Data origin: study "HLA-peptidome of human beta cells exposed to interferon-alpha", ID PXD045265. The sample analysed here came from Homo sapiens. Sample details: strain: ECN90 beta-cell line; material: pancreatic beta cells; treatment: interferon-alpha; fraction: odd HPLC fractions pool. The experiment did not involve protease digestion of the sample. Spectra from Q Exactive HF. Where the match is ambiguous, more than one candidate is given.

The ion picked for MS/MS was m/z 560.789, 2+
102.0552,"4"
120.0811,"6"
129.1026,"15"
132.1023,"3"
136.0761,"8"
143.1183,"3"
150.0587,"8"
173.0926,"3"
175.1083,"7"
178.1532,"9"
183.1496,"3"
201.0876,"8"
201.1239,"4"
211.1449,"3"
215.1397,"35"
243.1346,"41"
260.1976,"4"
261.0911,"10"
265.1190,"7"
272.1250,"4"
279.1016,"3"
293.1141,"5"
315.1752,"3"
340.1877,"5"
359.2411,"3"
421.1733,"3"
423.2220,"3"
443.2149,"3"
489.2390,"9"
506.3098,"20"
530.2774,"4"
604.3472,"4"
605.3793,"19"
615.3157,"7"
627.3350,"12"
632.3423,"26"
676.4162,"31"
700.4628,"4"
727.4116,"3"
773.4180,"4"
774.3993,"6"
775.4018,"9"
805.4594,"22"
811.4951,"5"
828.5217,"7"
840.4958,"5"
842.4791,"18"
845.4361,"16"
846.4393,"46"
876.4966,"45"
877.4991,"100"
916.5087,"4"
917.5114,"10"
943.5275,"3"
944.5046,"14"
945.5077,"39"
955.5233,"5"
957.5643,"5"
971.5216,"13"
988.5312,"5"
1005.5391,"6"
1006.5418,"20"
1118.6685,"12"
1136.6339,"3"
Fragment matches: 150.0587 [y(1) +M], 279.1016 [y(2) +E], 489.2390 [y(4) +PL], 632.3423 [b(5)], 842.4791 [b(7) +PL], 971.5216 [b(8) +E], 261.0911 [y(2)-H2O], 615.3157 [b(5)-NH3], 604.3472 [a(5)], 943.5275 [a(8)], 102.0552 [E immonium], 120.0811 [F immonium]
Putative peptide: KEFNIPLEM
Confidence: very likely
Competing matches: none in contention
PTMs: none
Formula: C51H81N11O15S
Matched intensity: 14%
Backbone bonds with an ion: 3 of 8
Protein match: Phosphatidylinositol 4-kinase alpha (PI4KA, P42356)
Neutral mass: 1119.563 Da
Residues the ladder does not order: K1-I5, P6-L7
Likely interfering peptide: LEAEAVFRAI, 2+, precursor 559.81. Ions: 132.1023 [y(1)], 243.1346 [b(2)], 359.2411 [y(3)], 443.2149 [b(4)], 506.3098 [y(4)], 605.3793 [y(5)], 676.4162 [y(6)], 805.4594 [y(7)], 876.4966 [y(8)], 1005.5391 [y(9)]